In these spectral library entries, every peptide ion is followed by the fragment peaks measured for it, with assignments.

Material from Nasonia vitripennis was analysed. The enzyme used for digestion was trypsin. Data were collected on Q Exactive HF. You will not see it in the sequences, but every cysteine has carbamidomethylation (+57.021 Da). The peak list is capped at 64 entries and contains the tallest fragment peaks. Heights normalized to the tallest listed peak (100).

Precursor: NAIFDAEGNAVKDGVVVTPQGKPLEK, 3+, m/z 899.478
185.128	9	?
186.087	39	b2
204.086	4	?
240.134	5	?
243.108	5	int GNA
271.175	8	a3
274.122	5	?
277.085	20	?
299.171	56	b3
303.177	7	?
314.172	20	?
348.121	4	?
411.234	10	int PQGK
448.763	26	y8(2+)
461.206	23	?
486.291	24	y4
499.286	10	y9(2+)
592.270	5	?
598.354	9	y11(2+)
669.323	12	?
671.404	8	y6
701.834	4	b14(2+)
742.845	5	b15-NH3(2+)
743.343	13	b7-H2O
744.323	9	b7-NH3
747.416	37	?
796.864	13	?
797.365	14	?
841.926	9	b17-NH3(2+)
867.424	21	?
890.411	12	?
890.921	16	?
896.518	63	y8
967.494	15	?
968.539	17	y19(2+)
997.567	40	y9
1020.537	9	?
1033.061	10	y20(2+)
1033.539	13	?
1047.476	4	?
1054.521	26	?
1068.595	19	y21(2+)
1078.544	9	?
1092.993	10	?
1096.641	20	y10
1097.621	13	?
1126.102	22	y22(2+)
1127.568	8	?
1169.555	20	?
1191.125	7	y23-NH3(2+)
1195.685	14	y11
1199.639	51	y23(2+)
1203.546	4	?
1228.671	5	?
1240.578	5	?
1254.617	4	?
1256.173	18	y24(2+)
1337.648	100	?
1363.477	11	?
1402.671	10	b14
1466.807	5	y14
1501.714	10	b15
1502.745	7	?
1503.724	8	?
Probability: 99%

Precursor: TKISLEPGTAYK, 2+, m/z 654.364
101.071	5	?
102.055	6	Imm-E
110.071	18	?
120.081	5	?
129.102	100	y1-H2O
130.086	9	y1-NH3
133.042	4	?
136.076	17	Imm-Y
143.118	9	?
147.112	18	y1
166.060	2	?
169.060	6	?
171.112	7	?
175.119	12	?
185.128	5	?
185.164	4	?
186.087	20	?
186.123	2	?
199.180	5	?
201.086	2	?
201.122	4	int IS
212.139	7	b2-H2O
215.138	4	?
227.174	4	?
230.149	37	b2
240.133	4	?
242.150	4	?
244.165	7	?
251.149	10	?
258.143	4	?
270.181	7	?
285.153	5	?
308.075	3	?
310.175	5	y2
325.224	9	b3-H2O
343.234	18	b3
381.213	4	y3
442.224	5	?
485.734	2	?
490.229	4	int PGTAY
542.276	5	?
574.334	3	?
603.834	4	y11(2+)
636.334	45	y6
645.307	2	?
702.383	4	?
708.349	2	?
746.387	8	?
747.356	5	?
754.917	7	?
765.377	7	y7
766.365	4	?
815.469	5	?
878.455	6	y8
881.384	5	?
883.435	4	?
952.423	6	?
965.490	39	y9
970.461	4	?
1000.562	7	?
1023.456	10	?
1056.550	10	?
1078.577	33	y10
1080.574	4	?
Probability: 99%

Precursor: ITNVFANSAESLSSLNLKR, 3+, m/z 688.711
142.123	18	?
147.113	48	?
159.092	23	?
172.071	15	?
173.128	34	int SL-CO
175.119	38	y1
185.165	15	?
186.124	46	int NV-CO
187.144	55	a2
197.129	19	b2-H2O
199.181	14	?
201.123	32	int SL
214.118	32	int NV
215.139	33	b2
216.098	34	int TN
217.081	14	int ES
226.118	15	?
229.117	19	?
233.165	61	?
240.135	17	?
244.166	16	?
258.145	16	?
296.106	84	?
307.143	23	?
311.171	35	b3-H2O
315.167	22	int TNV
329.183	37	b3
400.255	15	?
589.311	32	?
679.260	19	?
680.337	58	?
709.885	23	y13(2+)
730.476	26	?
745.403	52	y14(2+)
773.420	16	?
777.370	19	?
795.408	42	?
804.429	20	?
806.446	23	?
810.094	16	?
810.435	37	y15-NH3(2+)
817.493	69	y7
818.935	100	y15(2+)
820.426	14	?
831.358	16	?
845.427	16	?
862.415	16	?
868.469	23	y16(2+)
901.506	15	?
906.380	14	?
917.479	22	?
925.495	27	y17(2+)
934.503	20	?
960.445	16	?
967.502	14	y18-NH3(2+)
968.449	20	?
976.026	17	y18(2+)
976.504	17	?
986.500	24	?
1017.609	55	y9
1146.667	39	y10
1217.688	27	y11
1304.721	20	y12
1418.755	23	y13
Probability: 99%

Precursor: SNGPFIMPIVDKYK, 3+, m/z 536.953
115.050	5	?
115.086	5	?
120.081	24	Imm-F
129.102	23	y1-H2O
130.086	7	y1-NH3
136.075	17	Imm-Y
143.117	7	?
147.113	10	y1
149.045	8	?
155.081	6	?
157.061	8	?
167.056	18	?
173.128	8	?
175.119	11	?
183.149	14	?
185.055	6	b2-NH3
185.164	9	?
199.180	8	?
201.124	8	?
202.082	14	b2
211.144	8	?
213.159	5	?
217.134	10	?
223.063	5	?
227.175	5	?
233.165	7	?
239.095	7	?
245.128	10	?
261.158	6	?
281.050	11	?
299.061	100	?
302.149	11	int GPF
310.175	5	y2
344.975	5	?
358.212	5	int PFI
359.028	13	?
362.190	6	?
387.239	5	?
392.237	7	?
415.036	28	?
417.246	6	?
425.245	5	?
431.755	17	y7(2+)
438.268	7	y3
458.202	4	?
468.189	4	?
472.288	5	?
486.200	5	b5-NH3
503.106	10	?
504.103	6	?
527.281	6	?
553.291	8	?
598.293	4	b6-H2O
605.341	6	?
619.299	5	?
652.366	21	y5
676.833	5	?
716.404	6	?
734.342	10	?
765.456	7	y6
860.489	5	?
862.503	44	y7
871.433	5	?
993.544	13	y8
Probability: 99%